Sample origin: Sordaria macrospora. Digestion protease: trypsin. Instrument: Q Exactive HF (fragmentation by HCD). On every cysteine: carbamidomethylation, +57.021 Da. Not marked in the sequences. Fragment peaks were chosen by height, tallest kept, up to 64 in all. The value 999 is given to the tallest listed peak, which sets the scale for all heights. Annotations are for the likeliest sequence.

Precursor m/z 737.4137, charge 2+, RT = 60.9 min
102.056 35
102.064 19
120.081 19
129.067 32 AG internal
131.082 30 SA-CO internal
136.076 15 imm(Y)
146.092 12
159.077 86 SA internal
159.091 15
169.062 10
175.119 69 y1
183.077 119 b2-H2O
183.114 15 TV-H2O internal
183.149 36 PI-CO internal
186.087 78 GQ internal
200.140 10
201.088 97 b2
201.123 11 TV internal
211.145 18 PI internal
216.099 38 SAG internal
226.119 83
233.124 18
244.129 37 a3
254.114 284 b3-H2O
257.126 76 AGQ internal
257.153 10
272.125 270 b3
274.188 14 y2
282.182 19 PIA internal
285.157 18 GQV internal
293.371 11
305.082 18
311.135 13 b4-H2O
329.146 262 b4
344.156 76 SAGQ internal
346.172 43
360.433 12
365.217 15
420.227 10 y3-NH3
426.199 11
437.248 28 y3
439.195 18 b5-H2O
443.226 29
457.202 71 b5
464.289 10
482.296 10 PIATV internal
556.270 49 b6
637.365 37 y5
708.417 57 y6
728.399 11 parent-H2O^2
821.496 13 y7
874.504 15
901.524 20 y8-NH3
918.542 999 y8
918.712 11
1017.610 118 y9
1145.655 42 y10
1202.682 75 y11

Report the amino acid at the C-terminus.
The residue is arginine (R).

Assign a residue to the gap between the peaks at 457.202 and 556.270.
Gap: 99.068 | Match: valine (V) | Residue mass: 99.068

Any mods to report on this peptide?
Yes, the following: acetylation on the N-terminus.

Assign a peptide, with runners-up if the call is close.
1. (+42.01)-ASAGQVPIATVYVR, fairly confident

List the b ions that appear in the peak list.
b2, b3, b4, b5 and b6.

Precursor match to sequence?
Calculated m/z: 737.4066; error: +9.6 ppm.

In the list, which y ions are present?
y1, y2, y3, y5, y6, y7, y8, y9, y10 and y11.

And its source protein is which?
RRM domain-containing protein (SMACR_03799, A0A8S9A352), residues 2 to 15.